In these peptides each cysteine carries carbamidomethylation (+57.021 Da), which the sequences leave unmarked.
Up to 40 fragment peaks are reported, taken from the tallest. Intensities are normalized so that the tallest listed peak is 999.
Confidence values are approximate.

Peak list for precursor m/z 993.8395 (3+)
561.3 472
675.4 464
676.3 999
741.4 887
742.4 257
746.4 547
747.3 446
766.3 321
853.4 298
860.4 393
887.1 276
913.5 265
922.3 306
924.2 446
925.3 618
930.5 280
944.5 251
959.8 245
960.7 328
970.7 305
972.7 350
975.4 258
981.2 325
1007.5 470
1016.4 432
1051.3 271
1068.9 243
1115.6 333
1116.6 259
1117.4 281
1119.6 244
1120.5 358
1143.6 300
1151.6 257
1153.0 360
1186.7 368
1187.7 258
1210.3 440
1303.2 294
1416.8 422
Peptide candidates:
  LEKLDIATGETIEFAEVLM(ox)IAN(deam)GEEVK | 80%
Precursor neutral mass: 2978.497 Da
Peaks accounted for:
676.3  y6
561.3  y5
1007.5  y9
747.3  y7
1210.3  b22^2
860.4  y8
1153.0  b21^2
1120.5  y10
1143.6  a11 or b21-18^2
1303.2  b24^2
1117.4  b20^2
930.5  b17^2
913.5  y25^3 or a9

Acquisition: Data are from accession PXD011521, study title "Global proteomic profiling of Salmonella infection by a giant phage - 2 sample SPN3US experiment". The protein sample was treated with trypsin for digestion. The spectra were recorded on LTQ Orbitrap Velos. The fragment scans are low resolution (about ±0.5 m/z).